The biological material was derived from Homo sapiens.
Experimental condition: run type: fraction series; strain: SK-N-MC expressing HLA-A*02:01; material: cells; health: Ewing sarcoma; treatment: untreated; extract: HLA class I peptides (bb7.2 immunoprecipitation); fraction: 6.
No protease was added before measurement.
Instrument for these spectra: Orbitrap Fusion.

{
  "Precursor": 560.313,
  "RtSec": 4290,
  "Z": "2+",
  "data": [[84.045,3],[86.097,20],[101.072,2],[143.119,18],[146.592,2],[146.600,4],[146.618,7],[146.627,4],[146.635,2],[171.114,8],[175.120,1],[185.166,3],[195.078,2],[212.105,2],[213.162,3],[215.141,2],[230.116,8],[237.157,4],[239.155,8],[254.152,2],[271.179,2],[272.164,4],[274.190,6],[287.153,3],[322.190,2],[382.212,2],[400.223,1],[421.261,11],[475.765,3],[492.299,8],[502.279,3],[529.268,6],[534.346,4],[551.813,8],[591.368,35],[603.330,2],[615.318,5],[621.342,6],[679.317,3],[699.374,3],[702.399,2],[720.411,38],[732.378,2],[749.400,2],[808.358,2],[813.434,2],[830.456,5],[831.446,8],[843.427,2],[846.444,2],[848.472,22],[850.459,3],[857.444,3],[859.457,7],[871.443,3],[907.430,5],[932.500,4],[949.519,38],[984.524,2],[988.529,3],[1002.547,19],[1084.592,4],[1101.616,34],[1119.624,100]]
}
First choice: GLTQEGLFRV 99%
PTMs: none | Molecular formula: C50H82N14O15 | Explained intensity: 70% | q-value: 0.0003 | Organism: Homo sapiens | Precursor neutral mass: 1118.611 Da | Order not fixed by the main ion series: G1-L2
What each peak is:
274.190	y2+
421.261	y3+
534.346	y4+
591.368	y5+
720.411	y6+
848.472	y7+
949.519	y8+
171.114	b2+
272.164	b3+
400.223	b4+
529.268	b5+
699.374	b7+
846.444	b8+
1002.547	b9+
702.399	y6-H2O+
830.456	y7-H2O+
831.446	y7-NH3+
932.500	y8-NH3+
254.152	b3-H2O+
382.212	b4-H2O+
143.119	a2+
1119.624	p+
212.105	int(TQ-H2O)
215.141	int(LT)
230.116	int(TQ)
84.045	immonium E-H2O
86.097	immonium L/I
101.072	immonium Q